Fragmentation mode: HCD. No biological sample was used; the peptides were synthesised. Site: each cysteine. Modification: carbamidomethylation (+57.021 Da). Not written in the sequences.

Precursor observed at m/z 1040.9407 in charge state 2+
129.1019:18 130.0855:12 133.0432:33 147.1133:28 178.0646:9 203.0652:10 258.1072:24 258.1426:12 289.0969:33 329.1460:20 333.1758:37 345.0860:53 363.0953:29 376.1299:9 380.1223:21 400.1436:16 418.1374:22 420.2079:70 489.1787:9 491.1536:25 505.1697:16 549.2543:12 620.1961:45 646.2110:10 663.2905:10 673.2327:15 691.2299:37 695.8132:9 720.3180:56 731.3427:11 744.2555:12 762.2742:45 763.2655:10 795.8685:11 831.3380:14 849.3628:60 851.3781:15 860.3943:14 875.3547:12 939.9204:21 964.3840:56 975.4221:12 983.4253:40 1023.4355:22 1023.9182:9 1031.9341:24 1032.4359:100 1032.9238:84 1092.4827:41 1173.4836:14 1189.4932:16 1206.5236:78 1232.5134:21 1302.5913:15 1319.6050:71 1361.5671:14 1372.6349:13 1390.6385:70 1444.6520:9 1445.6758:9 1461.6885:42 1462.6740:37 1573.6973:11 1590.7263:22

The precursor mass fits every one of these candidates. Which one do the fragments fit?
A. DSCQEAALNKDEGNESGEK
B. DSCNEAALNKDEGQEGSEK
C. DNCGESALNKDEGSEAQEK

The answer is A. The b and y ions that match come to 29 for A, 8 for B and 2 for C.

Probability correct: 0.99
Peaks accounted for:
147.1133 → y1+
333.1758 → y3+
420.2079 → y4+
549.2543 → y5+
663.2905 → y6+
720.3180 → y7+
849.3628 → y8+
964.3840 → y9+
1092.4827 → y10+
1206.5236 → y11+
1319.6050 → y12+
1390.6385 → y13+
695.8132 → y13++
1461.6885 → y14+
731.3427 → y14++
1590.7263 → y15+
795.8685 → y15++
939.9204 → y17++
983.4253 → y18++
203.0652 → b2+
363.0953 → b3+
491.1536 → b4+
620.1961 → b5+
691.2299 → b6+
762.2742 → b7+
875.3547 → b8+
1232.5134 → b11+
1361.5671 → b12+
831.3380 → b15++
129.1019 → y1-H2O+
130.0855 → y1-NH3+
258.1426 → y2-H2O+
1189.4932 → y11-NH3+
1302.5913 → y12-NH3+
1372.6349 → y13-H2O+
1444.6520 → y14-NH3+
1573.6973 → y15-NH3+
851.3781 → y16-NH3++
345.0860 → b3-H2O+
673.2327 → b6-H2O+
744.2555 → b7-H2O+
1031.9341 → precursor-H2O++
1032.4359 → precursor-NH3++
258.1072 → int. QE
289.0969 → int. CQ
329.1460 → int. QEA
376.1299 → int. SCQ
418.1374 → int. CQE
489.1787 → int. CQEA
505.1697 → int. SCQE
133.0432 → imm(C(cam))